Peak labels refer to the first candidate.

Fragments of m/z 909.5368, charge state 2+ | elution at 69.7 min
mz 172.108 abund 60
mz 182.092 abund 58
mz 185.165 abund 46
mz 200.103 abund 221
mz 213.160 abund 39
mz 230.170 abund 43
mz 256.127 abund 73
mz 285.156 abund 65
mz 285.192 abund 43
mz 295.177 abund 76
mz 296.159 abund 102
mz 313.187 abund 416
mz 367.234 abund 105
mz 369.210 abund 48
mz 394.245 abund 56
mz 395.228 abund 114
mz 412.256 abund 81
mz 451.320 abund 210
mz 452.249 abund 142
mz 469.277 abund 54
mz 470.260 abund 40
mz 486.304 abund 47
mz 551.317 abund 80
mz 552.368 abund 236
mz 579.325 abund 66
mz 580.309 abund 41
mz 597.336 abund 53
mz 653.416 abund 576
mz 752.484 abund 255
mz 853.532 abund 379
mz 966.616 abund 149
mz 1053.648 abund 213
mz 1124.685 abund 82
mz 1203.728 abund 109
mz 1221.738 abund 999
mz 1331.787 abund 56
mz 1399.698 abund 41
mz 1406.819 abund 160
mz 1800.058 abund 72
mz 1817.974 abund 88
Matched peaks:
451.320	y(1) +K[TMTpro]
552.368	y(2) +T
653.416	y(3) +T
752.484	y(4) +V
853.532	y(5) +T
966.616	y(6) +L
1053.648	y(7) +S
1124.685	y(8) +A
1221.738	y(9) +P
1406.819	y(11) +GQ
200.103	b(2) +QA
313.187	b(3) +L
412.256	b(4) +V
469.277	b(5) +G
597.336	b(6) +Q
1203.728	y(9)-H2O
1331.787	y(10)-H2O
182.092	b(2)-H2O
295.177	b(3)-H2O
296.159	b(3)-NH3
394.245	b(4)-H2O
395.228	b(4)-NH3
452.249	b(5)-NH3
579.325	b(6)-H2O
580.309	b(6)-NH3
172.108	a(2)
285.192	a(3)
185.165	int(LV-CO)
213.160	int(LV)
256.127	int(PAS)
285.156	int(VGQ)
470.260	int(PASLT)
Peptide: QALVGQPASLTVTTK[TMTpro]
Confidence: 99%
Alternative assignments: n/a
Modified residues: a TMTpro tag on K15 | Calculated mass: 1817.0583 Da | Error: +0.4 ppm | Backbone bonds with an ion: 13 of 14 | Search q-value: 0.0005 | Protein's organism: Rattus norvegicus

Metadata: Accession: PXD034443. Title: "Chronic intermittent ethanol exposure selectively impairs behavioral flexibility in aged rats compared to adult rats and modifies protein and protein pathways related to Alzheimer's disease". The sample was taken from Rattus norvegicus. Peptides were produced with trypsin as the protease. Recorded on Q Exactive HF.